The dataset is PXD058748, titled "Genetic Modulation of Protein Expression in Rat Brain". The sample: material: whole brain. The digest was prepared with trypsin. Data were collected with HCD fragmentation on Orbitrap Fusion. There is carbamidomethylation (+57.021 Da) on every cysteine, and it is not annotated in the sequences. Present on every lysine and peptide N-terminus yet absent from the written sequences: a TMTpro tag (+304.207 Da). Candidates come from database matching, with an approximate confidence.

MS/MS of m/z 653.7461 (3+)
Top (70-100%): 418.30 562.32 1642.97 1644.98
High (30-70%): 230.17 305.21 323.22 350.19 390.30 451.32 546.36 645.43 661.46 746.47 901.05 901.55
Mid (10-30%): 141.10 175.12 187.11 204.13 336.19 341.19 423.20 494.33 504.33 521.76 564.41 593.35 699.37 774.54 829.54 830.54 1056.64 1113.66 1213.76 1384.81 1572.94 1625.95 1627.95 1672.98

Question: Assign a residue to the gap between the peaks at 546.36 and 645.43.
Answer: Between the peaks lies a gap of 99.07, matching valine (V), for which the residue mass is 99.07.

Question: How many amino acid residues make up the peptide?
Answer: 12 residues long.

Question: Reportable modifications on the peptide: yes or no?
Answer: No, none to report.

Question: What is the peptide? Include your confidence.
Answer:
  LQVTPEGRIPLK	0.99

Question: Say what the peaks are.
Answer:
305.21	cleaved tag
390.30	a1
418.30	b1
451.32	y1
494.33	y6 2+
546.36	b2
564.41	y2
593.35	b8 2+
645.43	b3
661.46	y3
746.47	b4
774.54	y4
1213.76	y8